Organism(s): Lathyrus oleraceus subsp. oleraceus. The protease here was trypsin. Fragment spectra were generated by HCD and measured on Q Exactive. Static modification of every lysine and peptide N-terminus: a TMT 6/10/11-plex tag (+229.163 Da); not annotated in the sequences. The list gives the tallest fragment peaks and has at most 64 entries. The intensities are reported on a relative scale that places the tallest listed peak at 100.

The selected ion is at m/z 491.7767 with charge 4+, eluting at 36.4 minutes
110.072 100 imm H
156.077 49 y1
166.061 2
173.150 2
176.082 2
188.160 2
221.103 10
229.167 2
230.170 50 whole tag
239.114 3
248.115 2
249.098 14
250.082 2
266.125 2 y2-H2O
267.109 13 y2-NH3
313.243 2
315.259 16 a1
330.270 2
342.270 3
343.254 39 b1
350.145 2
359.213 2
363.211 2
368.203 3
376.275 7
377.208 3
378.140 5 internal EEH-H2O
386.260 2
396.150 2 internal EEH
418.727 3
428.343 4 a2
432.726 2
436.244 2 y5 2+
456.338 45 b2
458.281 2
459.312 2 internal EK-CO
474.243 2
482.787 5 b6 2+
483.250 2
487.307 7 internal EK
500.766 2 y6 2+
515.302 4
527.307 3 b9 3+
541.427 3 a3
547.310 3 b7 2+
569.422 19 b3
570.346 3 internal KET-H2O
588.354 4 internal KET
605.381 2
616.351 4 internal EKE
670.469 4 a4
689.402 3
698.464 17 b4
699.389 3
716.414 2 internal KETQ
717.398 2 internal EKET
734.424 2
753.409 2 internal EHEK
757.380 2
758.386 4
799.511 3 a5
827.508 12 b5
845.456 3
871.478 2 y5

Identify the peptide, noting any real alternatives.
1) ILLEEHEKETQH: 99%

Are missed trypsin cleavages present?
1 left uncut: after K8.

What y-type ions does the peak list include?
y1, y5 and y6.

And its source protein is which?
Cupin type-1 domain-containing protein (KIW84_056028, A0A9D4X1R0, Pisum sativum), residues 196 to 207.